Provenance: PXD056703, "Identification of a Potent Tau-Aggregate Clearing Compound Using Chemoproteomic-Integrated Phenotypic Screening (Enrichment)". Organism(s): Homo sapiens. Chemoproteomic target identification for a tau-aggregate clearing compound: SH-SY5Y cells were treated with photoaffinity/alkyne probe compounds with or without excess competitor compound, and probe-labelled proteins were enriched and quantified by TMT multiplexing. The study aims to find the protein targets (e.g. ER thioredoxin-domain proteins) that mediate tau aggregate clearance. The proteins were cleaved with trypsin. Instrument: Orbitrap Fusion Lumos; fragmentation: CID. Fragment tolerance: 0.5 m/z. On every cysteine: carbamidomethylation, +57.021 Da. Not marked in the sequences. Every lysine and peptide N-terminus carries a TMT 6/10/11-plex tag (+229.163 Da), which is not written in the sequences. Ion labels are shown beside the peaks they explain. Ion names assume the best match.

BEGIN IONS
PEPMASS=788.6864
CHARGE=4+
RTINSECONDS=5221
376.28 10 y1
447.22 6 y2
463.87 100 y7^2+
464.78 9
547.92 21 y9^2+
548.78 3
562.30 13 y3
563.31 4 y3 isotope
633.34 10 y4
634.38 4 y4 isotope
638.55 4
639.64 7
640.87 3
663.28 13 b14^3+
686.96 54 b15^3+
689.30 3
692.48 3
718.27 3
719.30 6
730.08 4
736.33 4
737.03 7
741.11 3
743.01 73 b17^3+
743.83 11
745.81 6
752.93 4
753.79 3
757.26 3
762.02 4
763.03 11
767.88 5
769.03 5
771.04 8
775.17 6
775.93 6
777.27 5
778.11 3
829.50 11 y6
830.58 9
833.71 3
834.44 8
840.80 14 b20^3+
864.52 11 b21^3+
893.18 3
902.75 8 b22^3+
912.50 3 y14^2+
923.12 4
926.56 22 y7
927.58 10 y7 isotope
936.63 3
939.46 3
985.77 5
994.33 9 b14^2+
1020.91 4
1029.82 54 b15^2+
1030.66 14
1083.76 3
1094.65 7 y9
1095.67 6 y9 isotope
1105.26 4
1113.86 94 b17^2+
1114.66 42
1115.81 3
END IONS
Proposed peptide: FIESAHTELAKDDAAPAPPVADAK
Probability: 0.99
Elemental formula: C133[13C]12H230N31[15N]3O43; Bond coverage: 9 of 23; Species: Homo sapiens; Observed mass: 3150.716 Da